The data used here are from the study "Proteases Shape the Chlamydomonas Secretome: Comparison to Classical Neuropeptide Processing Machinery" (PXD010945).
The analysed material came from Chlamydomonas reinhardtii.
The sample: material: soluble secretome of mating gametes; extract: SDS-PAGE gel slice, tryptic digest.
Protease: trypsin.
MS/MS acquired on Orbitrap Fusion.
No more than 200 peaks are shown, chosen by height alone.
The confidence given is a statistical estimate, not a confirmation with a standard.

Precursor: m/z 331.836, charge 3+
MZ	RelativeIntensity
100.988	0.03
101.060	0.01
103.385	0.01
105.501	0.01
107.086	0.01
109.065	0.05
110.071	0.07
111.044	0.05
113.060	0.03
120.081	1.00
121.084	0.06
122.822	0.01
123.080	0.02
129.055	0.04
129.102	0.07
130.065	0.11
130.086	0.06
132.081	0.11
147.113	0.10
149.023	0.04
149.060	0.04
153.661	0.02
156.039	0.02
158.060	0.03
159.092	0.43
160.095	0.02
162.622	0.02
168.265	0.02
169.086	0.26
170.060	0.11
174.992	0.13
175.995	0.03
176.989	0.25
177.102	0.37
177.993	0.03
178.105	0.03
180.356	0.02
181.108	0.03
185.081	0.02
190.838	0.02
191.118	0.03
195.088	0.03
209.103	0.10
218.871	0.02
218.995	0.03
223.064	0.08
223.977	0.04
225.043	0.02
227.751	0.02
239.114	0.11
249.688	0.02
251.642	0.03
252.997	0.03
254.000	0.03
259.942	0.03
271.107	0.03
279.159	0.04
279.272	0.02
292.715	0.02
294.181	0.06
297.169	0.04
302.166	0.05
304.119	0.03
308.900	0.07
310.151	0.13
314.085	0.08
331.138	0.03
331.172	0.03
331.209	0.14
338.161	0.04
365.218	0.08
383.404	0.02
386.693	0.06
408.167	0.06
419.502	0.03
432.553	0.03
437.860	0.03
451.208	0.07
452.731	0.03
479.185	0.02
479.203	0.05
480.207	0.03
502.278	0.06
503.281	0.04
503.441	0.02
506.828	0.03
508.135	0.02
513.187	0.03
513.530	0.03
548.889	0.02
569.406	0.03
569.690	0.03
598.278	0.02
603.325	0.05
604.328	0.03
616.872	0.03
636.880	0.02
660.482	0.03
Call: GFWTHAFK [0.99]
Mods: none
Intensity explained: 49%
Bonds covered: 5 of 7
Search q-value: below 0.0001
Protein's organism: Chlamydomonas reinhardtii
Neutral mass: 992.486 Da
Order not fixed by the main ion series: G1-W3
Fragment ions: 120.08 immonium F, 159.09 immonium W, 177.10 a2, 310.15 internal THA, 239.11 internal TH, 209.10 internal HA, 147.11 y1, 365.22 y3, 129.10 y1-H2O, 110.07 immonium H, 130.09 y1-NH3, 386.69 y6-NH3^2, 121.08 immonium F+i, 294.18 y2, 502.28 y4, 302.17 y5^2, 603.33 y5, 503.28 y4+i, 181.11 internal HA-CO, 251.64 y4^2, 178.11 a2+i, 604.33 y5+i, 160.10 immonium W+i